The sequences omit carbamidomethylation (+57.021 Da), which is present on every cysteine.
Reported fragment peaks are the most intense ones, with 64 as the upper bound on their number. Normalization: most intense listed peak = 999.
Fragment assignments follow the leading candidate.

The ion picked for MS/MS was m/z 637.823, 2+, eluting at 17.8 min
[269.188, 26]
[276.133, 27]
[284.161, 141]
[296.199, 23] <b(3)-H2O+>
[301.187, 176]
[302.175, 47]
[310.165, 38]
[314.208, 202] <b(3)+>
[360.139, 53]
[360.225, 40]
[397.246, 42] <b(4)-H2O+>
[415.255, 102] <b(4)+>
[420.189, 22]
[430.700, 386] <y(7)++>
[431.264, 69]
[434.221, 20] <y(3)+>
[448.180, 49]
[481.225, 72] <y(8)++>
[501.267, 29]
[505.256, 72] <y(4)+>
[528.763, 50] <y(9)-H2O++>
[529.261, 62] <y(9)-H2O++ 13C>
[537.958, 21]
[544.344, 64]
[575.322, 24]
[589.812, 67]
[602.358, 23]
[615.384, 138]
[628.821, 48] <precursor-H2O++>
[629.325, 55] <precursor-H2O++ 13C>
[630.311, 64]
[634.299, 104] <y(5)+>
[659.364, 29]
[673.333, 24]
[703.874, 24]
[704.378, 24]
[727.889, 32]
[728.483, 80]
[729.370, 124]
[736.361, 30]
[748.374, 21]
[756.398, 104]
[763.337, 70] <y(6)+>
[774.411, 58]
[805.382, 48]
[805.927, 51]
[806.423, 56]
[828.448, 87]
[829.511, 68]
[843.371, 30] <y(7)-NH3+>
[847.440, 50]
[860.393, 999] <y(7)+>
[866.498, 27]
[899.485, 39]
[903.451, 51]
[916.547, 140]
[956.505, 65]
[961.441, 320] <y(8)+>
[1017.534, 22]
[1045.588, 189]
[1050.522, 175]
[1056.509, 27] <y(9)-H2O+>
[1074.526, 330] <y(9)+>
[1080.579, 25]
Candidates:
* TVLTPEEAMQR [0.99]
Modified residues: none
Chemical formula: C53H91N15O19S
Matched intensity: 52%
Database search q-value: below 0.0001
Residues the ladder does not order: T1-V2, M9-R11

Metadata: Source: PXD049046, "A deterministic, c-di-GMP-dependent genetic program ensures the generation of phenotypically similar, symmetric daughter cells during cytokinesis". In terms of species, the sample is from Myxococcus xanthus. The sample: material: cells; treatment: biotin 100 µM and cephalexin 35 µg/ml; time: 4 h; medium: 1% CTT liquid medium; extract: streptavidin enrichment of biotinylated proteins, on-bead tryptic digest. Digest: trypsin. Measured on Orbitrap Exploris 480 (HCD).